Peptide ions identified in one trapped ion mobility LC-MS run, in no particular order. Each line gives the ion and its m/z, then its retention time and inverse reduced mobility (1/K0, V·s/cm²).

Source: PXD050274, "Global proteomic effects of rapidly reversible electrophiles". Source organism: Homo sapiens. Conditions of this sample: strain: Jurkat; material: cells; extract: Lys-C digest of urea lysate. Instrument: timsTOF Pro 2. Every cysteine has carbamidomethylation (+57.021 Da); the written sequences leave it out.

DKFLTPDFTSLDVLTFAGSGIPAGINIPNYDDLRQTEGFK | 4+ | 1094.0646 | 51.9 min | 1.043
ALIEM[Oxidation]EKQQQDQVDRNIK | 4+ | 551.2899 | 21.7 min | 0.835
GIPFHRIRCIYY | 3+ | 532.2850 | 29.3 min | 0.793
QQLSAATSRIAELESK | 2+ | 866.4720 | 28.3 min | 1.147
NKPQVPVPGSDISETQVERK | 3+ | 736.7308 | 24.1 min | 0.962
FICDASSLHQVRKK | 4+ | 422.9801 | 18.8 min | 0.708
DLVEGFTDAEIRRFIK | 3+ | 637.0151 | 41.2 min | 0.871
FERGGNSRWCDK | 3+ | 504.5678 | 15.6 min | 0.781
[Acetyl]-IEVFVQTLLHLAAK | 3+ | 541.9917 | 46.6 min | 0.837
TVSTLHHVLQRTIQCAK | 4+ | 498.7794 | 24.5 min | 0.850
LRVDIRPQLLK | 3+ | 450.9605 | 29.5 min | 0.804
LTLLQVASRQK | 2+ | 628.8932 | 29.1 min | 0.993
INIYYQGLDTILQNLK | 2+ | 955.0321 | 51.8 min | 1.160
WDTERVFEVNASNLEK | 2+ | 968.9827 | 34.6 min | 1.134
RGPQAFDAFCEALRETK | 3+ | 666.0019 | 34.3 min | 0.941
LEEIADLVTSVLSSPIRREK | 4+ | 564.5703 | 46.3 min | 0.824
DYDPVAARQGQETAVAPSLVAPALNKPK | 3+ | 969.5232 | 31.9 min | 1.208
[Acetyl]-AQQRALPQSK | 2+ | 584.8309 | 17.6 min | 0.910
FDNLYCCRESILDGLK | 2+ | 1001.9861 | 36.2 min | 1.172
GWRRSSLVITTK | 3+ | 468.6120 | 22.3 min | 0.799
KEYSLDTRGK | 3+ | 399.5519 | 15.2 min | 0.704
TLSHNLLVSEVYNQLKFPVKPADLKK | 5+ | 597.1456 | 38.0 min | 0.869
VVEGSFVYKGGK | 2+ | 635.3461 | 21.2 min | 0.979
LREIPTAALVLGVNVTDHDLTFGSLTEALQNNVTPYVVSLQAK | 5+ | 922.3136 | 53.2 min | 1.165
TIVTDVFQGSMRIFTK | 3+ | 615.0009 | 45.3 min | 0.882
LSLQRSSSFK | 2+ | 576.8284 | 21.4 min | 0.920
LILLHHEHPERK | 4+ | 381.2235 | 15.9 min | 0.704
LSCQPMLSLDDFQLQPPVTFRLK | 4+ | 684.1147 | 47.1 min | 0.935
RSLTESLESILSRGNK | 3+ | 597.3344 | 36.6 min | 0.881
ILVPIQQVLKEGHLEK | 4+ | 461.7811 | 36.8 min | 0.771
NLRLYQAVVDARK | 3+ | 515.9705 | 27.4 min | 0.814
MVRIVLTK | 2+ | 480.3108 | 25.6 min | 0.837
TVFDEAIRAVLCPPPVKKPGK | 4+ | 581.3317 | 40.2 min | 0.810
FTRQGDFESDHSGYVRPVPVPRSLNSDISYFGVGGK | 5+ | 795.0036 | 34.1 min | 1.039
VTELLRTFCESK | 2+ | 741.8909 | 30.0 min | 1.042
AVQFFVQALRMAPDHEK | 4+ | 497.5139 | 36.7 min | 0.775
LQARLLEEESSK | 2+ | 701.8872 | 23.6 min | 0.999
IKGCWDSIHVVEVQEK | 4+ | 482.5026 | 28.8 min | 0.830
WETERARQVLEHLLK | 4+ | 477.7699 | 35.5 min | 0.777
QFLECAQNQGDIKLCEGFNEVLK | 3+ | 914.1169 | 38.1 min | 0.971
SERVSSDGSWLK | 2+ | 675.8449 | 23.5 min | 0.962
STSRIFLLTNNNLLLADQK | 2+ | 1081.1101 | 39.4 min | 1.239